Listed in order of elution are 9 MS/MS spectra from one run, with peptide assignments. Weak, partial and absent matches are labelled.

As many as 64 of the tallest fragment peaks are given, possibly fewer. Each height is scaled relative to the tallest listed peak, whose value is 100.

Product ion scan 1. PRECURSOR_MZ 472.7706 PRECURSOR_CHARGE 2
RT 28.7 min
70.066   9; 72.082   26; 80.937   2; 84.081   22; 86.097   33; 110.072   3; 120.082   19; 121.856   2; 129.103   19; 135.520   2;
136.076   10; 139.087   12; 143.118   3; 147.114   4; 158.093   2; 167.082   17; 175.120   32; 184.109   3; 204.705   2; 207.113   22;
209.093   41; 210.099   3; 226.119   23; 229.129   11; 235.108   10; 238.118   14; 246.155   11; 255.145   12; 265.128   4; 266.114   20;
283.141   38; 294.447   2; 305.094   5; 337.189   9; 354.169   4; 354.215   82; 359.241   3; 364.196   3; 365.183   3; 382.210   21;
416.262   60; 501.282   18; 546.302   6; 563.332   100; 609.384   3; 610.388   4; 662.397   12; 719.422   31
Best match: KN[-17.0265]GVFGLAR
Confidence in the match: very low
Annotation:
- 72.082: imm V
- 84.081: imm K-NH3
- 86.097: imm L/I
- 120.082: imm F
- 158.093: y1-NH3
- 175.120: y1
- 209.093: b2-NH3
- 226.119: b2
- 229.129: y2-NH3
- 246.155: y2
- 255.145: a3
- 265.128: b3-H2O
- 266.114: b3-NH3
- 283.141: b3
- 354.215: a4
- 359.241: y3
- 364.196: b4-H2O
- 365.183: b4-NH3
- 382.210: b4
- 416.262: y4
- 546.302: y5-NH3
- 563.332: y5
- 662.397: y6
- 719.422: y7

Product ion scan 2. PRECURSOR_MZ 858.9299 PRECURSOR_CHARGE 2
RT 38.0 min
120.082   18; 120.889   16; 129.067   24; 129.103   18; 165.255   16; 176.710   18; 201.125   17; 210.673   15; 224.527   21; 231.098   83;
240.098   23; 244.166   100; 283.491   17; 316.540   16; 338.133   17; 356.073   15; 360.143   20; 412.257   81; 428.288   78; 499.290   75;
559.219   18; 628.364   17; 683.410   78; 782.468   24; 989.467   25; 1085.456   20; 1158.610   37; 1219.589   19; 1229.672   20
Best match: TEEQAN[+0.9840]NFVALSPAPK
Confidence in the match: low
Not ruled out: TEEQANN[+0.9840]FVALSPAPK - very low
Annotation for the leading candidate:
- 120.082: imm F
- 129.103: y1-H2O
- 201.125: int LS
- 231.098: b2
- 244.166: y2
- 360.143: b3
- 412.257: y4
- 499.290: y5
- 683.410: y7
- 782.468: y8
- 1158.610: y11
- 1229.672: y12

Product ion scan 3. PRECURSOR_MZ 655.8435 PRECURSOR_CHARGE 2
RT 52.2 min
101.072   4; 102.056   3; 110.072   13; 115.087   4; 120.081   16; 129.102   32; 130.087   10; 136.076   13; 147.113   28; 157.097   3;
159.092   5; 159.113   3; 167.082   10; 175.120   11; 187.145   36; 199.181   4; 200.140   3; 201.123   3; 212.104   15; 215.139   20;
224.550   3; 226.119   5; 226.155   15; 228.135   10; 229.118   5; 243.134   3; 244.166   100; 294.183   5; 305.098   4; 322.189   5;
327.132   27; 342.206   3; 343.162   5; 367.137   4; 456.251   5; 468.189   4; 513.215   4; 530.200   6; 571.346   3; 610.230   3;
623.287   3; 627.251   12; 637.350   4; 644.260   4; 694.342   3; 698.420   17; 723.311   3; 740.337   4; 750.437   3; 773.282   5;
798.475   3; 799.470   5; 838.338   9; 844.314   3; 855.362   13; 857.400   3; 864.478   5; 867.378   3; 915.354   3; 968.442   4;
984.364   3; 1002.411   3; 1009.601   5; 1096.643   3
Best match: PNDWNIDLVPK
Confidence in the match: high
Annotation:
- 129.102: y1-H2O
- 130.087: y1-NH3
- 147.113: y1
- 159.092: imm W
- 200.140: int NI-CO
- 201.123: int ID-CO
- 212.104: b2
- 226.155: y2-H2O
- 228.135: int NI
- 229.118: int ID
- 244.166: y2
- 327.132: b3
- 343.162: int NID
- 513.215: b4
- 530.200: int NDWN
- 571.346: y5
- 610.230: b5-NH3
- 627.251: b5
- 723.311: b6-NH3
- 740.337: b6
- 798.475: y7
- 838.338: b7-NH3
- 855.362: b7
- 968.442: b8

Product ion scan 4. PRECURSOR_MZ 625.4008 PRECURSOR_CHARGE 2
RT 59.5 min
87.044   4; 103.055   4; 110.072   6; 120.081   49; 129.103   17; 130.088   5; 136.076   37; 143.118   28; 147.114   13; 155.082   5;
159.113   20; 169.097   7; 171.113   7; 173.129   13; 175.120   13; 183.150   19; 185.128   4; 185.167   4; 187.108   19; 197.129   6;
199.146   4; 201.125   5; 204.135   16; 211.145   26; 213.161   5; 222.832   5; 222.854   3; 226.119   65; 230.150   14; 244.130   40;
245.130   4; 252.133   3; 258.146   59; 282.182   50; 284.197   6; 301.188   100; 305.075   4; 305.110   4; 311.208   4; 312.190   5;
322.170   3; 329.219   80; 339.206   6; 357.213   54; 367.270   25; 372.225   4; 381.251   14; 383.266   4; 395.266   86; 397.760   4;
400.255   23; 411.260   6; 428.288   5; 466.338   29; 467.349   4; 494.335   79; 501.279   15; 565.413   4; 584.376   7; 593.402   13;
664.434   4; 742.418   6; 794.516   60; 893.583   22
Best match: VSGIVPLALVPGK
Confidence in the match: high
Annotation:
- 129.103: y1-H2O
- 130.088: y1-NH3
- 147.114: y1
- 159.113: a2
- 169.097: b2-H2O
- 187.108: b2
- 204.135: y2
- 226.119: b3-H2O
- 244.130: b3
- 258.146: int SGI
- 282.182: int PLA
- 284.197: int ALV
- 301.188: y3
- 329.219: a4
- 339.206: b4-H2O
- 357.213: b4
- 381.251: int VPLA
- 395.266: int PLAL
- 397.760: y8 2+
- 400.255: y4
- 494.335: int PLALV
- 584.376: y6
- 794.516: y8
- 893.583: y9

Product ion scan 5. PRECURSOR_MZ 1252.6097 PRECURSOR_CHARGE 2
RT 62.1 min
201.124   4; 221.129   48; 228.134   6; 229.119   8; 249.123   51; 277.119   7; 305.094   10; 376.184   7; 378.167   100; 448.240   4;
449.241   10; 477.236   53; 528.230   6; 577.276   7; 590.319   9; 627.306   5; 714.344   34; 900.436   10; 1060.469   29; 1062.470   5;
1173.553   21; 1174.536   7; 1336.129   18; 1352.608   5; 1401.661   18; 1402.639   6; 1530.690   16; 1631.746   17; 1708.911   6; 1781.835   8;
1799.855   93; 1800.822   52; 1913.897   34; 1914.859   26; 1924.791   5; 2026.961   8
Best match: TFEVINPATEEVIC[+57.0215]SVHEATEK isolated at M+1
Confidence in the match: high
Annotation:
- 201.124: int EV-CO
- 221.129: a2
- 228.134: int IN
- 229.119: int EV
- 249.123: b2
- 277.119: int FE
- 376.184: int FEV
- 378.167: b3
- 448.240: y4
- 449.241: a4
- 477.236: b4
- 528.230: int PATEE
- 577.276: y5
- 590.319: b5
- 714.344: y6
- 900.436: y8
- 1060.469: y9
- 1173.553: y10
- 1401.661: y12
- 1530.690: y13
- 1631.746: y14
- 1781.835: y16-H2O
- 1799.855: y16
- 1913.897: y17
- 2026.961: y18

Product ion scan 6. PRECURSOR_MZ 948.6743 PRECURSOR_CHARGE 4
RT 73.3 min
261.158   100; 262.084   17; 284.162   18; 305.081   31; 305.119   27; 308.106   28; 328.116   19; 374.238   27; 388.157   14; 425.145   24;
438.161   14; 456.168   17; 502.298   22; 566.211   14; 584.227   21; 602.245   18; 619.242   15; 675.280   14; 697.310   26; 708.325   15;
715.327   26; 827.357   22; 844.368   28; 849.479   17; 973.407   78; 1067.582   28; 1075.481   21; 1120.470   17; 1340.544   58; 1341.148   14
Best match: ESEQQLEEFC[+57.0215]SIC[+57.0215]TYVSGQYDRDDSFLQLNK isolated at M+3
Confidence in the match: medium
Not ruled out: ESEQQLEEFC[+57.0215]SIC[+57.0215]TYVSGQ[+0.9840]YDRDDSFLQLNK isolated at M+2 - very low
Annotation for the leading candidate:
- 261.158: y2
- 262.084: int C[+57.0215]T
- 308.106: int FC[+57.0215]
- 328.116: b3-H2O
- 374.238: y3
- 425.145: int C[+57.0215]TY
- 456.168: b4-H2O
- 502.298: y4
- 584.227: b5-H2O
- 602.245: b5
- 697.310: b6-H2O
- 715.327: b6
- 827.357: b7-NH3
- 844.368: b7
- 849.479: y7
- 973.407: b8
- 1120.470: b9

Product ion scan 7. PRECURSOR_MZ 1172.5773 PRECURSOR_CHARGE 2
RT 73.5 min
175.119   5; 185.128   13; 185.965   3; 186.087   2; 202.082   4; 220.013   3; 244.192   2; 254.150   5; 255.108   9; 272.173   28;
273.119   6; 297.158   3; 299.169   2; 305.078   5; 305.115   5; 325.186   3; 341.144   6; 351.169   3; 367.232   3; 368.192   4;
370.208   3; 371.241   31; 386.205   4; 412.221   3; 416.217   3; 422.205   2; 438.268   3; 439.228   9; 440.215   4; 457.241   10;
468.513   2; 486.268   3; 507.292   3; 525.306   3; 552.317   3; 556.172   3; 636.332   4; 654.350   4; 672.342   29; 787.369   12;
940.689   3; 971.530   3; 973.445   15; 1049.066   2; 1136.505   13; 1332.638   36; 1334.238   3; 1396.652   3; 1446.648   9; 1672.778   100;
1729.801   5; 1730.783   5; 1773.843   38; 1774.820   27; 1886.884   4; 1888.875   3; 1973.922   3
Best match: ALANSITPENPVYWDWDVPR isolated at M+1
Confidence in the match: high
Annotation:
- 175.119: y1
- 185.128: b2
- 186.087: int AN
- 202.082: int NS
- 255.108: int ANS-H2O
- 272.173: y2
- 273.119: int ANS
- 299.169: int LAN
- 341.144: int PEN
- 370.208: b4
- 371.241: y3
- 386.205: int LANS
- 439.228: b5-H2O
- 440.215: b5-NH3
- 457.241: b5
- 486.268: y4
- 552.317: b6-H2O
- 654.350: b7-NH3
- 672.342: y5
- 787.369: y6
- 973.445: y7
- 1136.505: y8
- 1332.638: y10
- 1672.778: y13
- 1773.843: y14
- 1886.884: y15
- 1973.922: y16

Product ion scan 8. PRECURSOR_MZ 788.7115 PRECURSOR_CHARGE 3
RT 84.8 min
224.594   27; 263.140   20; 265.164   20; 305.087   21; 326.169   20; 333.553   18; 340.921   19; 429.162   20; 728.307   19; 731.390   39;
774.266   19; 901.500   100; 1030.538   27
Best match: TDPTDDELGELFEGIGDDIAIK isolated at M+1
Confidence in the match: low
Annotation:
- 429.162: int DPTD
- 731.390: y7
- 774.266: b7
- 901.500: y9
- 1030.538: y10

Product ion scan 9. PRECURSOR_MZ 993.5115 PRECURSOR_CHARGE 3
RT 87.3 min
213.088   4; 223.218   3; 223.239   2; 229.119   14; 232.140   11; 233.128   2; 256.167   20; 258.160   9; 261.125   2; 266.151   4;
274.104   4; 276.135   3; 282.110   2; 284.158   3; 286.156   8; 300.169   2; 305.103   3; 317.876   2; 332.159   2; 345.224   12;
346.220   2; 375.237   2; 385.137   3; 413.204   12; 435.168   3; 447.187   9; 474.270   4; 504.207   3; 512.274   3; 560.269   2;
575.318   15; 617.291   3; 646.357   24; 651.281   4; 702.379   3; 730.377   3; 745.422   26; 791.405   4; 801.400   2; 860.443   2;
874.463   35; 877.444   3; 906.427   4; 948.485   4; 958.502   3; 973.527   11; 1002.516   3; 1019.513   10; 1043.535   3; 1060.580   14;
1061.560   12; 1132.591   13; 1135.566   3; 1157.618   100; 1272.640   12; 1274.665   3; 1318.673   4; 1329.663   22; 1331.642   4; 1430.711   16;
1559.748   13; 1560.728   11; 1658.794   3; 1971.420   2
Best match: ALAFGPYADLLWVETGDPSVEVATELGR isolated at M+2
Confidence in the match: high
Annotation:
- 213.088: int DP
- 229.119: int DL
- 232.140: y2
- 233.128: int PY-CO
- 256.167: b3
- 258.160: int WV-CO
- 261.125: int PY
- 266.151: int PSV-H2O
- 274.104: int TGD
- 276.135: int AFG
- 284.158: int PSV
- 286.156: int WV
- 300.169: int LW
- 332.159: int PYA
- 345.224: y3
- 413.204: int PSVE
- 447.187: int PYAD
- 474.270: y4
- 512.274: int PSVEV
- 560.269: int PYADL
- 575.318: y5
- 646.357: y6
- 745.422: y7
- 791.405: b8
- 874.463: y8
- 906.427: b9
- 973.527: y9
- 1019.513: b10
- 1043.535: y10-NH3
- 1060.580: y10
- 1132.591: b11
- 1157.618: y11
- 1272.640: y12
- 1318.673: b12
- 1329.663: y13
- 1430.711: y14
- 1559.748: y15
- 1658.794: y16

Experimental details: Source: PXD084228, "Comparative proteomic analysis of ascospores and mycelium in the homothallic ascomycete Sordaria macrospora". Taxon: Sordaria macrospora. The sample: genotype: wild type; medium: SWG medium. Digestion: trypsin. Mass spectrometer: Q Exactive HF. Fragmentation method: HCD.